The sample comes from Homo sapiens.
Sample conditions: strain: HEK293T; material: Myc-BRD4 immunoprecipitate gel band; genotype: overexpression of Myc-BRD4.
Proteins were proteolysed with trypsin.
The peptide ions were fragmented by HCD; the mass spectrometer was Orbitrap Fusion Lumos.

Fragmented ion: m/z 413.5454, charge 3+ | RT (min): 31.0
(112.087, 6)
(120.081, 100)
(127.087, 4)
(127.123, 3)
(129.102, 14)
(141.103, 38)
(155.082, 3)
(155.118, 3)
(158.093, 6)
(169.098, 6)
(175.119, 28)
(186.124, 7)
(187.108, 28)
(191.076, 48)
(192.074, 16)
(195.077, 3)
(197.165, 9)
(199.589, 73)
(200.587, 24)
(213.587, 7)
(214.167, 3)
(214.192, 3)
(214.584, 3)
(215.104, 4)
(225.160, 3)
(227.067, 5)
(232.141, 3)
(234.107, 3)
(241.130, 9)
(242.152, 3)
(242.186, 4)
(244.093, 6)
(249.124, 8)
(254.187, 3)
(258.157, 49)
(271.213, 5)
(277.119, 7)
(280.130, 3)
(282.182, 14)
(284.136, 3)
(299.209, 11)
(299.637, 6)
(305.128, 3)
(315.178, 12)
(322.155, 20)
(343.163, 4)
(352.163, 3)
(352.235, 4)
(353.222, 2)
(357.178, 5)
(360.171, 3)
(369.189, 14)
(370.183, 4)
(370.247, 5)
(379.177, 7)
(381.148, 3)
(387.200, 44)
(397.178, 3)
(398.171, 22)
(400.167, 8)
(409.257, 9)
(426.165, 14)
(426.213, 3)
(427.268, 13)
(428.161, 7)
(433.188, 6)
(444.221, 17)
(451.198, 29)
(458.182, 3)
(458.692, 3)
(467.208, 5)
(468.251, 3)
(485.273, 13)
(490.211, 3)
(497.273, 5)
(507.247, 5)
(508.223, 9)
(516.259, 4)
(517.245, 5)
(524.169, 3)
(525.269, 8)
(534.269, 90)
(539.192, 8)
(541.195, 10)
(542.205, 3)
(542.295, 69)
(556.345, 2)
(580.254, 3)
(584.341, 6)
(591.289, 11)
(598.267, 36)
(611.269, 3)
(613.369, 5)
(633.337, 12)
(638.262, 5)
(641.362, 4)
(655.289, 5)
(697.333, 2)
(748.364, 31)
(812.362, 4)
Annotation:
175.119,y_1
322.155,y_2
451.198,y_3
598.267,y_4
299.637,y_4++
697.333,y_5
812.362,y_6
186.124,b_1
299.209,b_2
427.268,b_3
542.295,b_4
641.362,b_5
158.093,y_1-NH3
258.157,y_2-CH4SO
305.128,y_2-NH3
387.200,y_3-CH4SO
433.188,y_3-H2O
534.269,y_4-CH4SO
580.254,y_4-H2O
633.337,y_5-CH4SO
748.364,y_6-CH4SO
398.171,y_6-NH3++
282.182,b_2-NH3
141.103,b_2-H2O++
409.257,b_3-H2O
525.269,b_4-NH3
271.213,a_2
613.369,a_5
343.163,internal QDV
357.178,internal LQD
112.087,imm. R-NH3
120.081,imm. F
Assignment: (+57.02)-KLQDVFEM(+15.99)R (confidence 0.45) or K(+57.02)LQDVFEM(+15.99)R (confidence 0.40) or none of these (confidence 0.15)
Measured neutral mass: 1237.614 Da